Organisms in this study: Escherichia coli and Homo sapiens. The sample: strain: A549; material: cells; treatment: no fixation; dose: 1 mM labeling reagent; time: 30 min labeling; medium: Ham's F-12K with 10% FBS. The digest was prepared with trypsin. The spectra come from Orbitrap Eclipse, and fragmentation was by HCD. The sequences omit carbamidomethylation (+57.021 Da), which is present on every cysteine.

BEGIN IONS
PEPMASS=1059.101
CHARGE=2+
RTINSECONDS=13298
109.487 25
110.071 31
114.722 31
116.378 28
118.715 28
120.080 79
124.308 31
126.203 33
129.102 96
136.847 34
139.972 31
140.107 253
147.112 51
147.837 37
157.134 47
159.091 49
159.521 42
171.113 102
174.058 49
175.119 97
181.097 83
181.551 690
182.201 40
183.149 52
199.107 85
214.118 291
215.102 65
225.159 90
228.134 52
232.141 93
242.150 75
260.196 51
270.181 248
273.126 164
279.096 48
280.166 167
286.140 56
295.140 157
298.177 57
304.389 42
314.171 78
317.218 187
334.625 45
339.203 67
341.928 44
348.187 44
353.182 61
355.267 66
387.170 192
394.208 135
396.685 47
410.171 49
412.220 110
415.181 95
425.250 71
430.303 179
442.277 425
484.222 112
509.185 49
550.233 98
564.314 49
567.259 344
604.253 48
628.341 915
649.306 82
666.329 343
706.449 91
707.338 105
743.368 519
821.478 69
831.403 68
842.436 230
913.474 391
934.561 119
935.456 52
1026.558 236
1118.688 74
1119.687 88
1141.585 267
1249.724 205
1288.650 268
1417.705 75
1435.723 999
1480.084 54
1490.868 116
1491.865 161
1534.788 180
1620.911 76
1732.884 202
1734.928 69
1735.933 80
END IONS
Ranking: {"IGVLDEGK(prop)MK(prop)LDYILGLK": "about even"}
Peak identities: y1 at 147.11; y2 at 260.20; y3 at 317.22; y4 at 430.30; y6 at 706.45; y7 at 821.48; y8 at 934.56; y9 at 1118.69; y10 at 1249.72; y12 at 1490.87; y14 at 1734.93; b2 at 171.11; b3 at 270.18; y1-H2O at 129.10; y9+i at 1119.69; y12+i at 1491.87; y14+i at 1735.93